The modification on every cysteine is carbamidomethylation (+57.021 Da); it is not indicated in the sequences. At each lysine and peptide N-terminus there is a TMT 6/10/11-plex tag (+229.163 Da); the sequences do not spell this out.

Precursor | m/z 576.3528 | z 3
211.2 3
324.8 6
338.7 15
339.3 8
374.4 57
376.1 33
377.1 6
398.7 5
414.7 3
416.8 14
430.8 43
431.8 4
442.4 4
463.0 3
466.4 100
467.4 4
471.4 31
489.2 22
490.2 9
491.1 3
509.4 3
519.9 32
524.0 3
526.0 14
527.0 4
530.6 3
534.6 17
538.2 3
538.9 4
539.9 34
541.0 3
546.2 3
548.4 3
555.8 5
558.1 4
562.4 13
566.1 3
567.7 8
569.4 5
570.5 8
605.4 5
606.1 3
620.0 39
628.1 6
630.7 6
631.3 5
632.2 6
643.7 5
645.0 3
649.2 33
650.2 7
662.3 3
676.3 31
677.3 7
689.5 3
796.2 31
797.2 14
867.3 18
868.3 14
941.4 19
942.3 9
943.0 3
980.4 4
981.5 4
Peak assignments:
376.1  y1
489.2  y2
649.2  y3
796.2  y4
867.3  y5
980.4  y6
526.0  y7 2+
338.7  b4 2+
374.4  b5 2+
430.8  b6 2+
466.4  b7 2+
539.9  b8 2+
620.0  b9 2+
676.3  b4 or b10 2+
377.1  y1 isotope
490.2  y2 isotope
650.2  y3 isotope
797.2  y4 isotope
Candidates:
#1 LVPHAIAFCLK - near certain
Modified residues: only the fixed ones; Molecular formula: C76[13C]8H137N17[15N]2O17S; Mass error: -0.2 ppm; Explained intensity: 62%; Cleavages seen: 7 of 10; Protein match: Isoform 5 of Calmodulin-regulated spectrin-associated protein 3 (Camsap3, Q80VC9-5); Position in protein: 216-226; Observed mass: 1726.037 Da

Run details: Sample from Mus musculus. Digestion protease: trypsin. Fragmentation method: CID. The fragment scans are low resolution (about ±0.5 m/z).